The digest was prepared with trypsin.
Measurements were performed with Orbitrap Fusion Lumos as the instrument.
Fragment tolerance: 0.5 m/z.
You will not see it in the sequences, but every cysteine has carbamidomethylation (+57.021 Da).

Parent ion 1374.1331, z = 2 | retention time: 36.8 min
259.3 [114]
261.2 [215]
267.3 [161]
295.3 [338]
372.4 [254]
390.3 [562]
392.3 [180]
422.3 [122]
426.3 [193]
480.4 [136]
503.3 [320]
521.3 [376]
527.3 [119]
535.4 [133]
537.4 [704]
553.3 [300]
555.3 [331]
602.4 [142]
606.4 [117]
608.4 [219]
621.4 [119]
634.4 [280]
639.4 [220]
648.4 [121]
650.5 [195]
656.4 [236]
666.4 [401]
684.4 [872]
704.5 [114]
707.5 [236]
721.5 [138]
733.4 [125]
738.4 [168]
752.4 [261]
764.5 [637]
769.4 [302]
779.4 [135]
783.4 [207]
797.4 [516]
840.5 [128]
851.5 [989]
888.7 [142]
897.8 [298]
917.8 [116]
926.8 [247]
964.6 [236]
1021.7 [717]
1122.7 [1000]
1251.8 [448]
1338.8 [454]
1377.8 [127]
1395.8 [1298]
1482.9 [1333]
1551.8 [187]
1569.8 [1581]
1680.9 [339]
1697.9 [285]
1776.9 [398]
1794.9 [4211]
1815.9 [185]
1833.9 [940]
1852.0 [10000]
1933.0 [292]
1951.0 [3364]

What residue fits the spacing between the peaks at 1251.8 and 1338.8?
Spacing 87.0 -> serine (S), residue mass 87.0.

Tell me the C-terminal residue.
Residue: arginine (R).

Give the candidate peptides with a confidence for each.
#1 YMMEEIVGPQSSGSETGLSGGIGSFAR (99%)

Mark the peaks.
- 480.4: y4
- 650.5: y6
- 707.5: y7
- 764.5: y8
- 851.5: y9
- 964.6: y10
- 1021.7: y11
- 1122.7: y12
- 1251.8: y13
- 1338.8: y14
- 1395.8: y15
- 1482.9: y16
- 1569.8: y17
- 1697.9: y18
- 1794.9: y19
- 1852.0: y20
- 926.8: y20(2+)
- 1951.0: y21
- 295.3: b2
- 426.3: b3
- 555.3: b4
- 684.4: b5
- 797.4: b6
- 1551.8: y17-18
- 1680.9: y18-17
- 1776.9: y19-18
- 1833.9: y20-18
- 1933.0: y21-18
- 666.4: b5-18
- 779.4: b6-18
- 267.3: a2
- 656.4: a5
- 769.4: a6

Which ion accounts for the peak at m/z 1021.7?
m/z 1021.7 = y11; the last 11 residues (GLSGGIGSFAR), charge 1+.

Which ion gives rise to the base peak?
Peak at m/z 1852.0, assigned y20: the last 20 residues (GPQSSGSETGLSGGIGSFAR), charge 1+.

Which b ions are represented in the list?
b2, b3, b4, b5 and b6.

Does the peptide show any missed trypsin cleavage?
No missed sites.